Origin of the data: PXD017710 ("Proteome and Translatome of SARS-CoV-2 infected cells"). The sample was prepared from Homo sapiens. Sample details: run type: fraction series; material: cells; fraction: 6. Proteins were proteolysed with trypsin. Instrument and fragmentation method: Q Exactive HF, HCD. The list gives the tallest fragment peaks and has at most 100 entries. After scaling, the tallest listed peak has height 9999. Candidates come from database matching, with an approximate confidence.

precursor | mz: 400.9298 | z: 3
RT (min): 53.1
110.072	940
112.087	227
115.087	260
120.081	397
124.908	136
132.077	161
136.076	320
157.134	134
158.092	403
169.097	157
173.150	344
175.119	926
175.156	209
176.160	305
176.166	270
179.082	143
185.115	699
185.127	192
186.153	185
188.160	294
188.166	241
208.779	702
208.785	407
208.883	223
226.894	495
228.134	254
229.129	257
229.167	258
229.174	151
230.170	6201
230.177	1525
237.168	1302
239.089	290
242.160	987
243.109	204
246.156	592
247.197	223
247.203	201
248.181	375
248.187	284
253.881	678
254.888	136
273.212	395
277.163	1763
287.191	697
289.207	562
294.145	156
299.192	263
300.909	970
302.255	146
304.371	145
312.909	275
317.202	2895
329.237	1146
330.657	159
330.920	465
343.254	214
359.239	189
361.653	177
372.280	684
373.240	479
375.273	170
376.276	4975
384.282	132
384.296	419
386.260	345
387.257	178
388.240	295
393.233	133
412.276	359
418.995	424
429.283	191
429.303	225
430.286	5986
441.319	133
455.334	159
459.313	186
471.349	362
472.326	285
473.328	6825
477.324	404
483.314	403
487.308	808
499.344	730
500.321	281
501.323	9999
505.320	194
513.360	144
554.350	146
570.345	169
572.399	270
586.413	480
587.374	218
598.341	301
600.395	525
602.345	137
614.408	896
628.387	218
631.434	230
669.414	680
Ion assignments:
- 376.28: y1 +K[TMT6plex]
- 473.33: y2 +P
- 237.17: y2 2+
- 587.37: y3 +N
- 317.20: b1 +[TMT6plex]-S
- 430.29: b2 +L
- 501.32: b3 +A
- 614.41: b4 +I
- 570.35: y3-NH3
- 412.28: b2-H2O
- 483.31: b3-H2O
- 289.21: a1
- 586.41: a4
- 157.13: int(LA-CO)
- 185.13: int(LA)
- 228.13: int(IN)
- 230.17: whole tag
Best candidate: [TMT6plex]-SLAINPK[TMT6plex] (0.98)
Calculated mass: 1199.7644 Da
Precursor mass error: +2.7 ppm
Intensity explained: 57%
Cleavages seen: 6 of 6
Protein's organism: Homo sapiens
Order not shown by the fragments: none